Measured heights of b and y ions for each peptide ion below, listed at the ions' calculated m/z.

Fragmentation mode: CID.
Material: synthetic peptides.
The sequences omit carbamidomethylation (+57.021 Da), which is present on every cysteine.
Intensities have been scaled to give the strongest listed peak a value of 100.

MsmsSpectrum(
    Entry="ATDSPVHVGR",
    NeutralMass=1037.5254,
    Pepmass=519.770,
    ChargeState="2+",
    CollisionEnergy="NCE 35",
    peak_mz=np.array([173.092,175.119,232.140,284.172,288.119,331.209,332.698,375.151,376.214,404.203,433.728,468.268,472.204,484.251,567.336,571.272,664.389,708.331,751.421,807.400,864.421,866.448]),
    abundance=np.array([6,15,23,5,6,29,25,27,100,3,46,47,4,34,11,6,89,16,21,21,6,28]),
    assignment=["b2","y1","y2","y5++","b3","y3","y6++","b4","y7++","b8++","y8++","y4","b5","y9++","y5","b6","y6","b7","y7","b8","b9","y8"]
)

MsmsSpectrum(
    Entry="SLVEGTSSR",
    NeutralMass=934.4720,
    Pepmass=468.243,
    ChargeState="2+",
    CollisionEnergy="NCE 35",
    peak_mz=np.array([201.123,262.151,300.192,349.183,368.185,424.727,429.234,450.231,486.256,507.252,587.304,636.295,674.336,735.363]),
    abundance=np.array([66,4,39,13,79,7,34,38,4,68,5,96,3,100]),
    assignment=["b2","y2","b3","y3","y7++","y8++","b4","y4","b5","y5","b6","y6","b7","y7"]
)

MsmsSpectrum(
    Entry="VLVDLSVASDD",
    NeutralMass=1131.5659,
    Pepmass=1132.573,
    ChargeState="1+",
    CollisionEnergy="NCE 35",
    peak_mz=np.array([407.141,427.255,506.209,540.339,593.241,627.371,706.325,726.440,797.477,821.352,884.509,920.421,999.536,1033.505]),
    abundance=np.array([2,8,3,16,16,38,10,52,87,23,39,14,100,1]),
    assignment=["y4","b4","y5","b5","y6","b6","y7","b7","b8","y8","b9","y9","b10","y10"]
)

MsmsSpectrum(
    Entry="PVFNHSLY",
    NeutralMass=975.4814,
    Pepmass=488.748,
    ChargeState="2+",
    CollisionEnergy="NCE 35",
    peak_mz=np.array([182.081,197.128,295.165,298.153,341.669,344.197,382.197,390.687,398.211,440.222,458.240,519.256,595.299,633.299,682.331,780.367,795.415,879.436]),
    abundance=np.array([49,32,19,14,62,4,4,4,77,1,4,7,22,12,30,100,84,10]),
    assignment=["y1","b2","y2","b5++","b6++","b3","y3","y6++","b7++","y7++","b4","y4","b5","y5","b6","y6","b7","y7"]
)

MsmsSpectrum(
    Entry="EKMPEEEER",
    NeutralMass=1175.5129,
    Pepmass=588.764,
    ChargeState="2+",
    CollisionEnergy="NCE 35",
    peak_mz=np.array([258.145,304.162,372.665,389.185,394.675,433.204,460.195,524.242,562.247,691.289,788.342,873.366,919.383,1002.408]),
    abundance=np.array([7,9,5,32,5,7,14,5,11,5,100,5,43,2]),
    assignment=["b2","y2","b6++","b3","y6++","y3","y7++","y8++","y4","y5","y6","b7","y7","b8"]
)

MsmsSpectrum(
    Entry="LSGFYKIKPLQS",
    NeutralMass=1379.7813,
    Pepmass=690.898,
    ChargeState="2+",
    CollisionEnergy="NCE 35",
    peak_mz=np.array([201.123,234.108,258.145,343.216,347.193,405.213,407.263,444.245,469.279,488.795,517.805,562.329,568.277,572.340,574.347,590.840,634.356,638.377,696.372,809.456,813.519,937.551,976.583,1034.603,1123.651,1147.687,1180.672,1267.704]),
    abundance=np.array([2,9,4,1,3,12,2,92,1,7,5,15,24,72,9,71,46,22,14,100,63,64,57,9,4,33,11,2]),
    assignment=["b2","y2","b3","y6++","y3","b4","y7++","y4","b8++","y8++","b9++","y9++","b5","y5","b10++","y10++","y11++","b11++","b6","b7","y7","b8","y8","b9","y9","b10","y10","y11"]
)